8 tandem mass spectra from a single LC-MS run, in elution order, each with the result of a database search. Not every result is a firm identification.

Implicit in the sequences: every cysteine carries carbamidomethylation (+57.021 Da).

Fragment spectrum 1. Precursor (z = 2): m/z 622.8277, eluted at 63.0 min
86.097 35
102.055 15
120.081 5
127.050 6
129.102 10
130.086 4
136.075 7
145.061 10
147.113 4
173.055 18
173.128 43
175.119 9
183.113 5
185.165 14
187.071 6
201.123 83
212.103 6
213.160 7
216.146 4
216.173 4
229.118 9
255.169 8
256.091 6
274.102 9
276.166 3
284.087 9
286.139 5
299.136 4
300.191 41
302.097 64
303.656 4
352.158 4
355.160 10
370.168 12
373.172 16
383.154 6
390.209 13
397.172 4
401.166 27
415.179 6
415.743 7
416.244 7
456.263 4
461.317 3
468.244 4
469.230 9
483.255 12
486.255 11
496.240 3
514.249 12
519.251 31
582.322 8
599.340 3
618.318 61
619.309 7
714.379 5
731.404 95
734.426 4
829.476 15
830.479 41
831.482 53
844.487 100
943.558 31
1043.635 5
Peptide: N[+0.9840]GEVLLVENTR
Assignment confidence: very strong, 99%
Alternative assignments: none found
Chemical formula: C52H89N15O20
Assignments: imm L/I at 86.097; imm E at 102.055; a2+ at 145.061; b2+ at 173.055; y1+ at 175.119; internal VL-CO at 185.165; internal GE at 187.071; internal EV-CO at 201.123; internal VL at 213.160; internal EV at 229.118; a3+ at 274.102; y2+ at 276.166; b3-H2O+ at 284.087; internal GEV at 286.139; b3+ at 302.097; a4+ at 373.172; b4-H2O+ at 383.154; y3+ at 390.209; b4+ at 401.166; a5+ at 486.255; b5-H2O+ at 496.240; b5+ at 514.249; y4+ at 519.251; y5+ at 618.318; y6-NH3+ at 714.379; y6+ at 731.404; y7+ at 844.487; y8+ at 943.558

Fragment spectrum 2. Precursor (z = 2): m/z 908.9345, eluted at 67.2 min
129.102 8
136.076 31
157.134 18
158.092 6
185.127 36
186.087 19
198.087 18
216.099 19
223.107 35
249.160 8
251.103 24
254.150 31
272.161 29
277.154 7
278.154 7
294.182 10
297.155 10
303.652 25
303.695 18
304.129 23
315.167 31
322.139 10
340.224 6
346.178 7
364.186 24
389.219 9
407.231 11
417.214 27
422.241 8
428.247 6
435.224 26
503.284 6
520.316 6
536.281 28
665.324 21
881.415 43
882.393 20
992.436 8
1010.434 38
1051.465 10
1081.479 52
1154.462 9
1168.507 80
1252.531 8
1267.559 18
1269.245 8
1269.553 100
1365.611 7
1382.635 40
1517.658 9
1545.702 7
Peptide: LASYLTSAESQ[+0.9840]ENQFK
Assignment confidence: strong, 95%
Alternative assignments: none found
Chemical formula: C79H121N19O30
Assignments: y1-H2O+ at 129.102; imm Y at 136.076; a2+ at 157.134; b2+ at 185.127; internal SY-CO at 223.107; internal SY at 251.103; b3-H2O+ at 254.150; b3+ at 272.161; y2-NH3+ at 277.154; y2+ at 294.182; internal ASY-H2O at 304.129; internal ASY at 322.139; internal SYL-H2O at 346.178; internal SYL at 364.186; b4-H2O+ at 417.214; y3+ at 422.241; b4+ at 435.224; y4+ at 536.281; y5+ at 665.324; y8-H2O+ at 992.436; y8+ at 1010.434; y9+ at 1081.479; y10+ at 1168.507; y11-NH3+ at 1252.531; y11+ at 1269.553; y12-NH3+ at 1365.611; y12+ at 1382.635; y13+ at 1545.702

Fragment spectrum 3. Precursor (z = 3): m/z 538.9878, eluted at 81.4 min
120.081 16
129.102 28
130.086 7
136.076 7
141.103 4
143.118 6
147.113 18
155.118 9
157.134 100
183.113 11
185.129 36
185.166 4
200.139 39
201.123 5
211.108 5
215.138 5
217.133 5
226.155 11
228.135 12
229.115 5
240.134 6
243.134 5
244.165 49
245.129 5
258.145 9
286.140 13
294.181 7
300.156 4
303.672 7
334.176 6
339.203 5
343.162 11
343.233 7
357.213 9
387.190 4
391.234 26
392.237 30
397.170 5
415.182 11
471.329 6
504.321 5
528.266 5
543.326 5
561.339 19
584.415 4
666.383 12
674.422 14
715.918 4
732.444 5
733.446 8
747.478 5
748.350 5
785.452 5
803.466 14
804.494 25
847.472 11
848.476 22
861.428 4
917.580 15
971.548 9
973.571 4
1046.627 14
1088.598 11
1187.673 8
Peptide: AIVN[+0.9840]GIELGYIKVPK
Assignment confidence: strong, 90%
Alternative assignments: none found
Chemical formula: C76H127N17O21
Assignments: y1-H2O+ at 129.102; y1-NH3+ at 130.086; imm Y at 136.076; y1+ at 147.113; a2+ at 157.134; b2+ at 185.129; y2-H2O+ at 226.155; y2+ at 244.165; internal N[+0.9840]GI at 286.140; internal GIE at 300.156; internal LGY at 334.176; y3+ at 343.233; internal N[+0.9840]GIE at 415.182; y4+ at 471.329; internal YIKV at 504.321; y5+ at 584.415; y12++ at 666.383; y13++ at 715.918; y6+ at 747.478; y7+ at 804.494; y8+ at 917.580; y9+ at 1046.627

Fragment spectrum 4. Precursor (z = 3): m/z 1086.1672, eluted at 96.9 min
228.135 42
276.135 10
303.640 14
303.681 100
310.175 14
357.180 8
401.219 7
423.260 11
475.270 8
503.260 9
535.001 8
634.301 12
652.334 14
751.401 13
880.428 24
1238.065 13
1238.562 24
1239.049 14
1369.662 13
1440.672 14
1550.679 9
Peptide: GVAFGAMFPHSTDTMHQANEFVEVNDLYK at M+1
Assignment confidence: strong, 90%
Alternative assignments: none found
Chemical formula: C145H211N37O45S2
Assignments: b3+ at 228.135; internal AFG at 276.135; y2+ at 310.175; y3+ at 423.260; a6+ at 475.270; b6+ at 503.260; b7+ at 634.301; y5+ at 652.334; y6+ at 751.401; y21++ at 1238.065; y21++ M+1 at 1238.562; y11+ at 1369.662; b15+ at 1550.679

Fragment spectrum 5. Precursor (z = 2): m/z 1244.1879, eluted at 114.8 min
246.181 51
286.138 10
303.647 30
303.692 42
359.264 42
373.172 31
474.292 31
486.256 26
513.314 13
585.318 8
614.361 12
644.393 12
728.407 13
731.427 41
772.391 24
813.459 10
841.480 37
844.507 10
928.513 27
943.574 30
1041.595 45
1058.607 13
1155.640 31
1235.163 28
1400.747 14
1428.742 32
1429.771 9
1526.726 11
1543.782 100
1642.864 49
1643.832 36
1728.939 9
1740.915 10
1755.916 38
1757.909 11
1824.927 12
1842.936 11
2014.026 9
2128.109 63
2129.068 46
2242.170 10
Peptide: RVSGITNLSLNCIDVLSGLDIVK at M+1
Assignment confidence: very strong, 99%
Alternative assignments: none found
Chemical formula: C107H188N30O35S
Assignments: y2+ at 246.181; internal GLD at 286.138; y3+ at 359.264; internal SGLD at 373.172; y4+ at 474.292; b5+ at 513.314; b6+ at 614.361; y6+ at 644.393; b7+ at 728.407; y7+ at 731.427; b14++ at 772.391; b8+ at 841.480; y8+ at 844.507; b9+ at 928.513; y9+ at 943.574; b10+ at 1041.595; y10+ at 1058.607; b11+ at 1155.640; parent-NH3++ at 1235.163; b13+ at 1428.742; b14-NH3+ at 1526.726; b14+ at 1543.782; b15+ at 1642.864; y16-H2O+ at 1740.915; b16+ at 1755.916; b17-H2O+ at 1824.927; b17+ at 1842.936; b20+ at 2128.109

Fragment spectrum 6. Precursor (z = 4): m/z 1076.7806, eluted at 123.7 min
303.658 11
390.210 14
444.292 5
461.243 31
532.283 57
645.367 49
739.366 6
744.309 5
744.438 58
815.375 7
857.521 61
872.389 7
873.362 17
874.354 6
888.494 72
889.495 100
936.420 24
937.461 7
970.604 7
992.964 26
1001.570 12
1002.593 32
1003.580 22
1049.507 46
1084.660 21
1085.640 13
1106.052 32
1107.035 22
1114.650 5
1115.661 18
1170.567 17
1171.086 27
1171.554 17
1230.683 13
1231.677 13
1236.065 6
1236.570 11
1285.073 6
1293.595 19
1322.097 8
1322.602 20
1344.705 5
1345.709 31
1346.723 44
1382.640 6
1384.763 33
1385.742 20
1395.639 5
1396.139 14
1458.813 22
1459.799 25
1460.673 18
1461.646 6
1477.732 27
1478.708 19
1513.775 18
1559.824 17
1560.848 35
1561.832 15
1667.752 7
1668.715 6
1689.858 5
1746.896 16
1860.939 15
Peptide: RGAGMGGGNDEREQTLNQLLIEMDGFEGNENIIVIAATNR at M+1
Assignment confidence: moderate, 75%
Alternative assignments: RGAGMGGGNDEREQTLNQLLIEMDGFEGNEN[+0.9840]IIVIAATNR - very weak, 10%; RGAGMGGGNDEREQTLNQLLIEMDGFEGN[+0.9840]ENIIVIAATNR - very weak, 10%
Either deamidation, or the instrument picked a heavier isotope.
Assignments (best match): y3+ at 390.210; y4+ at 461.243; y5+ at 532.283; y6+ at 645.367; y7+ at 744.438; b16++ at 815.375; y8+ at 857.521; b17++ at 872.389; b10+ at 873.362; b18++ at 936.420; y9+ at 970.604; b19++ at 992.964; b20++ at 1049.507; y10+ at 1084.660; b21++ at 1106.052; b22++ at 1170.567; b24-NH3++ at 1285.073; b24++ at 1293.595; b25++ at 1322.097; b25++ M+1 at 1322.602; y13+ at 1384.763; b26++ at 1395.639; b26++ M+1 at 1396.139; y14+ at 1513.775

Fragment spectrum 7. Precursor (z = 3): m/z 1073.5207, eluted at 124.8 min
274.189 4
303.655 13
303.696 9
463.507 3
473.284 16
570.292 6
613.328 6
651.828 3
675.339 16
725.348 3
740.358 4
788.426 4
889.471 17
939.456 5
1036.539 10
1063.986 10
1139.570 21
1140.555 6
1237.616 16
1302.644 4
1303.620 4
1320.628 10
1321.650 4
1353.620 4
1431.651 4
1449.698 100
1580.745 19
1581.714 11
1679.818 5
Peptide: LGQTNVADGTLSYFAVMPDSNFTISDNLAR at M+1
Assignment confidence: strong, 90%
Alternative assignments: none found
Chemical formula: C140H217N37O48S
Assignments: y4+ at 473.284; y5-H2O+ at 570.292; b6+ at 613.328; y6+ at 675.339; y13++ at 725.348; y7+ at 788.426; y8+ at 889.471; b10-H2O+ at 939.456; y9+ at 1036.539; b12-H2O+ at 1139.570; b12-NH3+ at 1140.555; y11+ at 1237.616; b13-H2O+ at 1302.644; b13-NH3+ at 1303.620; b13+ at 1320.628; y13+ at 1449.698; y14+ at 1580.745; y15+ at 1679.818

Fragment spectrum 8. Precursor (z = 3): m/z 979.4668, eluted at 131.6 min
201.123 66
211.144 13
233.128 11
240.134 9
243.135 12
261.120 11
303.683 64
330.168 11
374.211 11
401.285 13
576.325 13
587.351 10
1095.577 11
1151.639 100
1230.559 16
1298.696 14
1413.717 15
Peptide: SLEFAGFDFAGNEHDFPPQEIADLIR at M+1
Assignment confidence: weak, 50%
Alternative assignments: SLEFAGFDFAGN[+0.9840]EHDFPPQEIADLIR - weak, 40%
Either deamidation, or the instrument picked a heavier isotope.
Assignments (best match): b2+ at 201.123; internal LE at 243.135; b3+ at 330.168; y3+ at 401.285; y10++ at 576.325; y5+ at 587.351; y10+ at 1151.639; y11+ at 1298.696; y12+ at 1413.717

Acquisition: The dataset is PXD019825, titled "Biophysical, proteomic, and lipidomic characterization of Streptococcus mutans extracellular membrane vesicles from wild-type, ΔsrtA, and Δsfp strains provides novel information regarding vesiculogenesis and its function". The sample analysed here came from Streptococcus mutans serotype C. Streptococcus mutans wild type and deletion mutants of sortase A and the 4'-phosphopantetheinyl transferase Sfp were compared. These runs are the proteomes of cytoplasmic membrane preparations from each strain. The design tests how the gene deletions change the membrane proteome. Recorded for this sample: material: cytoplasmic membrane; medium: Terleckyj defined medium; genotype: wild type. Protease for the digest: trypsin. Instrument of acquisition: Q Exactive HF.